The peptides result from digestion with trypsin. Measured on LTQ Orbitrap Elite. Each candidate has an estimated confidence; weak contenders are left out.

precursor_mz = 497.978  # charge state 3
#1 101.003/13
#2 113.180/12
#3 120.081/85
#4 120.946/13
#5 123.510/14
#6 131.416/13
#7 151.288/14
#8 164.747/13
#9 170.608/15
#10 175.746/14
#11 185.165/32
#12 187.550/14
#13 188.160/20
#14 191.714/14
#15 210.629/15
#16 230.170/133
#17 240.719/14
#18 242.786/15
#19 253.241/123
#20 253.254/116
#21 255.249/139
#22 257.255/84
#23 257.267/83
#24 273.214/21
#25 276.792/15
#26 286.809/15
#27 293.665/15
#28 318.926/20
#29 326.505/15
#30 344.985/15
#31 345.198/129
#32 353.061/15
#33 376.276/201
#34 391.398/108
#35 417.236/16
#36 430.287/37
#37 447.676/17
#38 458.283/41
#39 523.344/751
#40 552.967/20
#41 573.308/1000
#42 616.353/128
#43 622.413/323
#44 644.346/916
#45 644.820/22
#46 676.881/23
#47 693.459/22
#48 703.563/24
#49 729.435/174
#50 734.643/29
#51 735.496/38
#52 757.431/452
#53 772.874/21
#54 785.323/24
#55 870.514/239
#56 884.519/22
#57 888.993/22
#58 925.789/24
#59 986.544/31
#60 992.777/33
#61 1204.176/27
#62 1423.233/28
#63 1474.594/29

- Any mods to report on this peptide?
  Yes. Modification list: a TMT 6/10/11-plex tag on the N-terminus and a TMT 6/10/11-plex tag on K9.

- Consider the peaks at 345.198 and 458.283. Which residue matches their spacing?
  Delta = 113.085; match: leucine or isoleucine (L/I) (residue mass 113.084).

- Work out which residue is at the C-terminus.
  Lysine, i.e. K.

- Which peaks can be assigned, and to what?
  120.081 F immonium; 230.170 intact tag; 345.198 b1; 376.276 y1; 430.287 a2; 458.283 b2; 523.344 y2; 573.308 b3; 616.353 a4; 622.413 y3; 644.346 b4; 729.435 a5; 735.496 y4; 757.431 b5; 870.514 b6

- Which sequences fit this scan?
  1. [+229.1629]-DIDAILVFK[+229.1629]	0.99

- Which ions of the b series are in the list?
  b1, b2, b3, b4, b5 and b6.

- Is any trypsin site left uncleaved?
  Count: 0.